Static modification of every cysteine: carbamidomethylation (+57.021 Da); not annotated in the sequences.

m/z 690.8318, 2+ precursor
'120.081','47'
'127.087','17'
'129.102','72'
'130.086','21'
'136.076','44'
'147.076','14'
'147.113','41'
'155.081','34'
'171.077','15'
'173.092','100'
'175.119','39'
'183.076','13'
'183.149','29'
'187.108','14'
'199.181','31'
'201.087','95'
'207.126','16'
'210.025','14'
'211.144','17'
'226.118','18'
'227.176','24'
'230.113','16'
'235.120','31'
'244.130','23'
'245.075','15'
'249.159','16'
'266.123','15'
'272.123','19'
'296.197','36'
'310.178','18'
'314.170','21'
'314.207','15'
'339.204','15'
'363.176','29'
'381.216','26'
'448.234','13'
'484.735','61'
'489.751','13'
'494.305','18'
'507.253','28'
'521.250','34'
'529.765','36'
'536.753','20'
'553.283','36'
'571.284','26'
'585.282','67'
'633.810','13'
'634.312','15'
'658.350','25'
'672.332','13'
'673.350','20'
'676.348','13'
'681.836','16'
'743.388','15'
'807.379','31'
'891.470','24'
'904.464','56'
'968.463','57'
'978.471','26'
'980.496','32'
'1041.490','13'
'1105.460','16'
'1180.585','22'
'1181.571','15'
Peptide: AEAEDEEILAYK
Posterior probability: 0.99
Formula: C60H93N13O24 | Monoisotopic mass: 1379.6456 Da | Mass error: +2.5 ppm | Bonds covered: 7 of 11 | Protein: RNA helicase (MRH4, A0ABP0BW50) | Position in protein: 259-270
Ion assignments:
147.113	y1
310.178	y2
381.216	y3
494.305	y4
980.496	y8
1180.585	y10
201.087	b2
272.123	b3
129.102	y1-H2O
130.086	y1-NH3
183.076	b2-H2O
173.092	a2
244.130	a3
681.836	prec-H2O++
136.076	immonium Y

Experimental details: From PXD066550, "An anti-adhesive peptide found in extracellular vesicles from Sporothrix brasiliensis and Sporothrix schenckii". The biological source of the sample is Sporothrix sp. Proteolytic enzyme: trypsin. Peptides were fragmented with HCD and the spectra were recorded on Orbitrap Exploris 480.